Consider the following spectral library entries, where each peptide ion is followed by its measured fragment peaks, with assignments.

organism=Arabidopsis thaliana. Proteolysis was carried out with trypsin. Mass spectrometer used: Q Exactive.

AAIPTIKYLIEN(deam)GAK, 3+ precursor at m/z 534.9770
390.198; 26.4 = y4
440.296; 9.7
449.924; 25.5 = y12³⁺
492.288; 6.0
501.228; 11.7 = y5-H2O
519.232; 25.9
575.330; 12.2 = y10²⁺
585.334; 5.1
603.358; 9.4
625.857; 19.1 = y11²⁺
632.326; 30.7 = y6
657.035; 9.2
665.377; 14.5 = y12-H2O²⁺
674.383; 100.0 = y12²⁺
716.433; 15.9 = int(PTIKYL)
745.416; 32.9 = y7
908.478; 79.1 = y8
1036.570; 49.5 = y9
1149.664; 24.7 = y10
Probability: 0.95